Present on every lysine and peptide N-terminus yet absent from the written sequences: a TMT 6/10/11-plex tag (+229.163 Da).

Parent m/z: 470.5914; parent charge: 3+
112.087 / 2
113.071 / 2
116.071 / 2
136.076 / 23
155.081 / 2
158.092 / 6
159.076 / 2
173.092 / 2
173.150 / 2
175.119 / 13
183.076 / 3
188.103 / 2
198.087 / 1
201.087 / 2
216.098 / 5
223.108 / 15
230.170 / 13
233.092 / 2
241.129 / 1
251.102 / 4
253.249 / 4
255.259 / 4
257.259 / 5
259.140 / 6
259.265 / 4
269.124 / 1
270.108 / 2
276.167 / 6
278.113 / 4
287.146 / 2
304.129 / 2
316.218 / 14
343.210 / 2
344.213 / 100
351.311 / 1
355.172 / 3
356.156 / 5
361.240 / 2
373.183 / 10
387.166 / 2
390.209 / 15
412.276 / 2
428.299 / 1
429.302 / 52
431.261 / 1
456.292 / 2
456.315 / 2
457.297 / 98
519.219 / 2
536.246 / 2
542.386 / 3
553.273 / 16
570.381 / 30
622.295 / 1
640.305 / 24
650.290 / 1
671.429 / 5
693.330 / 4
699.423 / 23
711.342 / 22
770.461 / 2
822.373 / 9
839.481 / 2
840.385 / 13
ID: NILEASYNTR
Reliability: 0.99
Not ruled out: none close
Modifications: only the fixed ones
Elemental formula: C58[13C]4H101N16[15N]O20
Error: +0.7 ppm
Matched intensity: 90%
Bonds covered: 9 of 9
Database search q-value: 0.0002
Measured neutral mass: 1408.752 Da
Order not shown by the fragments: none
Assigned peaks: [(112.087, "imm. R-NH3"), (136.076, "imm. Y"), (158.092, "y1-NH3"), (159.076, "AS internal"), (173.092, "EA-CO internal"), (175.119, "y1"), (183.076, "EA-H2O internal"), (188.103, "NT-CO internal"), (198.087, "NT-H2O internal"), (201.087, "EA internal"), (216.098, "NT internal"), (223.108, "SY-CO internal"), (230.170, "tag ion"), (233.092, "SY-H2O internal"), (251.102, "SY internal"), (259.140, "y2-NH3"), (276.167, "y2"), (278.113, "YN internal"), (316.218, "a1"), (344.213, "b1"), (373.183, "y3-NH3"), (390.209, "y3"), (429.302, "a2"), (457.297, "b2"), (536.246, "y4-NH3"), (542.386, "a3"), (553.273, "y4"), (570.381, "b3"), (622.295, "y5-H2O"), (640.305, "y5"), (671.429, "a4"), (693.330, "y6-H2O"), (699.423, "b4"), (711.342, "y6"), (770.461, "b5"), (822.373, "y7-H2O"), (839.481, "b6-H2O"), (840.385, "y7")]

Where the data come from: organism=Lathyrus oleraceus subsp. oleraceus. Sample conditions: material: seed protein isolate. Peptides were generated by digestion with trypsin. Measurements were performed with Q Exactive as the instrument.